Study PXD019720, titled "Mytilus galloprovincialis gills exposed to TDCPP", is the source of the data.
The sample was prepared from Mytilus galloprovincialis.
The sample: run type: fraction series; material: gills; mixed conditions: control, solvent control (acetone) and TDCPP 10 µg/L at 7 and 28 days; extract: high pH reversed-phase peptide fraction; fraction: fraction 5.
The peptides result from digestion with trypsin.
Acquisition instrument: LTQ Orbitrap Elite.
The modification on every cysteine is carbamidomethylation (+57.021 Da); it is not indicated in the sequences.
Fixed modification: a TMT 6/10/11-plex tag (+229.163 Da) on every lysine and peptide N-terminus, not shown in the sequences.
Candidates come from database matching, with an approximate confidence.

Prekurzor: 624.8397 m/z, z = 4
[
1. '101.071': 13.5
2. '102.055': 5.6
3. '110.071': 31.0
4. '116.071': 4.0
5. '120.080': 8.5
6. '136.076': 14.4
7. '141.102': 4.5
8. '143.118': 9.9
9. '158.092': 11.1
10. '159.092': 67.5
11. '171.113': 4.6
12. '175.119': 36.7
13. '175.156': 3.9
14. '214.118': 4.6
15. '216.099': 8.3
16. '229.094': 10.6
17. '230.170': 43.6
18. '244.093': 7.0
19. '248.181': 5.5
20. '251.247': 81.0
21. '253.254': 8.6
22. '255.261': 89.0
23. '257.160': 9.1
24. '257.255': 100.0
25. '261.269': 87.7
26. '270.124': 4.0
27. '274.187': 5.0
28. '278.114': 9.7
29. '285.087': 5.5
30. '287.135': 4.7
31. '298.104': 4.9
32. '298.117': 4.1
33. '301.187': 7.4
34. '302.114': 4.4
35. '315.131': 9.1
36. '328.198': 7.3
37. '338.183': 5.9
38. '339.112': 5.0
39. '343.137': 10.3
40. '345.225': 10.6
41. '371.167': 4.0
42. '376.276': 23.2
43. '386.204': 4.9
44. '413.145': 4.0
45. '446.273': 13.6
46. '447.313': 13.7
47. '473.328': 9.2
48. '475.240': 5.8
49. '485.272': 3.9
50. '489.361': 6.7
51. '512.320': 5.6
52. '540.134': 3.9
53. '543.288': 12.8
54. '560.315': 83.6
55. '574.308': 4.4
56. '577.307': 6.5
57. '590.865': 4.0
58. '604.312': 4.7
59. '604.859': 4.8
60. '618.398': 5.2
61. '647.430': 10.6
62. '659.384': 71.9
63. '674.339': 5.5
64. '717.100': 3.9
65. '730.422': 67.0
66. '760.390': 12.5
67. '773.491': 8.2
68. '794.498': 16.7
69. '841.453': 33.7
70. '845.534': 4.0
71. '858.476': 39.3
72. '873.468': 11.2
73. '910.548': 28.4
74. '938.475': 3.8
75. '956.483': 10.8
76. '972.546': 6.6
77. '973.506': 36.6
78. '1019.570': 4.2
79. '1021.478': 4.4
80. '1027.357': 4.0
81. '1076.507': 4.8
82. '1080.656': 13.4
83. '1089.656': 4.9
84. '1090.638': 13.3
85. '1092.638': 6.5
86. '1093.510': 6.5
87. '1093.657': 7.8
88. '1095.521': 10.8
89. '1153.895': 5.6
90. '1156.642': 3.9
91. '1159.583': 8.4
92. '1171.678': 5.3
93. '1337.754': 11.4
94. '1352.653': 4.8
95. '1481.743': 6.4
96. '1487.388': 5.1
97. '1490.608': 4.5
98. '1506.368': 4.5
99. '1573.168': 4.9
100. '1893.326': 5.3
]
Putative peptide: GKEHIGQEWDQAVNTAVR
Certainty: 0.99
Modifications: only the fixed ones
Chemical formula: C103[13C]8H176N30[15N]2O33
Precursor error: +0.4 ppm
Cleavages seen: 15 of 17
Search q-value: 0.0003
Source protein: Erythrocyte membrane protein band 4.1 (MGAL_10B051816, A0A8B6ENJ2)
Species: Mytilus galloprovincialis
Fragment ions:
y(1): 175.119
y(2): 274.187
y(3): 345.225
y(4): 446.273
y(5): 560.315
y(6): 659.384
y(7): 730.422
y(8): 858.476
y(9): 973.506
y(10): 1159.583
b(3): 773.491
b(4): 910.548
b(5)^2: 512.320
b(6): 1080.656
b(7)^2: 604.859
b(8): 1337.754
y(1)-17: 158.092
y(2)-17: 257.160
y(3)-17: 328.198
y(5)-17: 543.288
y(8)-17: 841.453
y(9)-17: 956.483
internal IG-28: 143.118
internal IG: 171.113
internal VN: 214.118
internal NT: 216.099
internal DQ: 244.093
internal NTA: 287.135
internal WD: 302.114
internal GQE: 315.131
internal AVNT: 386.204
imm. Q: 101.071
imm. E: 102.055
imm. H: 110.071
imm. W: 159.092
intact tag: 230.170